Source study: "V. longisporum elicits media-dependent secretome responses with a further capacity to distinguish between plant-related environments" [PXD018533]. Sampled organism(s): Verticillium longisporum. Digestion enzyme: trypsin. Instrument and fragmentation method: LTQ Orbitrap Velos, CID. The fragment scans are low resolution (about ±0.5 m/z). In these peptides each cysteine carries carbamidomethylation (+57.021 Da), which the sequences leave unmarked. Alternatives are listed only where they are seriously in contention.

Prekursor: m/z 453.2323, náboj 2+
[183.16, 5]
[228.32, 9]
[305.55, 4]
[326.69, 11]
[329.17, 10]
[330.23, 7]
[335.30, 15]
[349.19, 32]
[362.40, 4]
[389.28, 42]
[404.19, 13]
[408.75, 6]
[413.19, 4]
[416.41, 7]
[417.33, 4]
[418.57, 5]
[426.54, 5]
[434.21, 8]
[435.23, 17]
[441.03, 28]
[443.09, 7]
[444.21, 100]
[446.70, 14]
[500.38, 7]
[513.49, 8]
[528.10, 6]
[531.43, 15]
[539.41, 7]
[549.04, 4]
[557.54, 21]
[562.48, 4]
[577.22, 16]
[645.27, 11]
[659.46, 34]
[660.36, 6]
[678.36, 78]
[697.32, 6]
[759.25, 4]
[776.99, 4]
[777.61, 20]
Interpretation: GAVTDDSLK
Reliability: confident, 99%
Other possibilities: none
Modified residues: none | Precursor error: -0.1 ppm | Share of listed intensity explained: 29% | Order taken from the database: G1-A2, D5-K9
Peak assignments:
mz,ion
228.32,b3
329.17,b4
389.28,y7(2+)
577.22,y5
678.36,y6
777.61,y7